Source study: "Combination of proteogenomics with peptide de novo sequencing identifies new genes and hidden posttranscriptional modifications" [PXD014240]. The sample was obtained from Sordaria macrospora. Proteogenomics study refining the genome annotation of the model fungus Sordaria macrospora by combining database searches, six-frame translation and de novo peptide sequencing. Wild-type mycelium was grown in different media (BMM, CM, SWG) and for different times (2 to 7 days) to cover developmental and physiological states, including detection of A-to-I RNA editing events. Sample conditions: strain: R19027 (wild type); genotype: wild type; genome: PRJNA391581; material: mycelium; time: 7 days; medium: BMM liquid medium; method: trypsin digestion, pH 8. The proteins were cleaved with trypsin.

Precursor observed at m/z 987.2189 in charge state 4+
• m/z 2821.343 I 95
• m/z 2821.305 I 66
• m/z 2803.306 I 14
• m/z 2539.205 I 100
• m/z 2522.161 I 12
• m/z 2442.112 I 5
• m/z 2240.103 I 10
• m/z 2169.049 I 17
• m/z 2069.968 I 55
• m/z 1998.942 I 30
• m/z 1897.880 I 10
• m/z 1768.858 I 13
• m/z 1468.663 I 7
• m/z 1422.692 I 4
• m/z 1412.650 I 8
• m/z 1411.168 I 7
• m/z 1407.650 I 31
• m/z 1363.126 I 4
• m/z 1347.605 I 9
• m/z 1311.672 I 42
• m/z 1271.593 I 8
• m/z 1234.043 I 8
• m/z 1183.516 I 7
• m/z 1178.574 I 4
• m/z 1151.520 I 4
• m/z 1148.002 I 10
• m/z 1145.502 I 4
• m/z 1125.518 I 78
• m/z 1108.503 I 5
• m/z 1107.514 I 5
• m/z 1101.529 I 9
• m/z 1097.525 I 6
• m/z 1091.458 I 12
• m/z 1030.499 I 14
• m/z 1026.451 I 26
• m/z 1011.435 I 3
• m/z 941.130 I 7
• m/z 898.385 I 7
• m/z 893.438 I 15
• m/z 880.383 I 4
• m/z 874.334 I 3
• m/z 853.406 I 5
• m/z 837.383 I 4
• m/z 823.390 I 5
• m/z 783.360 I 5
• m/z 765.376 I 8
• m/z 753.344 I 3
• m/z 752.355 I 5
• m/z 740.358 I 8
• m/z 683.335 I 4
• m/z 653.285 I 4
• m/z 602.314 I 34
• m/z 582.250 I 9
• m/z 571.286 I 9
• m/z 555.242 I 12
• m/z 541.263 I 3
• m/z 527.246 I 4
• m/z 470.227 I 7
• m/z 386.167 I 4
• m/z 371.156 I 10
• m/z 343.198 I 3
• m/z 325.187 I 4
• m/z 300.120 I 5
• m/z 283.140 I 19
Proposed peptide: AGQEGKPN[+0.9840]DQVPGGAPSDAVATESNQQPIAHGAYPGTAEK
Reliability: strong
Also possible: none found
Formula: C166H257N49O63 | Monoisotopic mass: 3944.8413 Da | Error: +1.3 ppm | Intensity explained: 78% | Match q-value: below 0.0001 | Measured neutral mass: 3944.846 Da | Order taken from the database: A1-E4, G5-K6, P7-N8, P12-A15, S17-D18, S24-Q27, P28-I29, G32-A33, P35-K40
Peak annotations: 2539.205: y25 | 2821.343: y29 | 1125.518: b11 | 2069.968: y20 | 1311.672: y13 | 602.314: y6 | 1407.650: b15 | 1998.942: y19 | 1026.451: b10 | 283.140: int. PGGA | 2169.049: y21 | 893.438: y9 | 2803.306: y29-H2O | 1030.499: y10 | 1768.858: y17 | 555.242: int. PN[+0.9840]DQV | 2522.161: y25-NH3 | 2240.103: y22 | 371.156: int. APSD | 1897.880: y18 | 571.286: b6 | 1101.529: y11 | 765.376: y7 | 470.227: int. PSDAV | 1411.168: y29++ | 941.130: y29+++ | 898.385: b9 | 1097.525: a11 | 1108.503: b11-NH3 | 300.120: int. PSD | 1107.514: b11-H2O | 783.360: b8 | 2442.112: y24 | 325.187: int. QVP | 386.167: b4 | 1422.692: y14-NH3 | 880.383: b9-H2O | 541.263: int. PSDAVA | 343.198: int. AVAT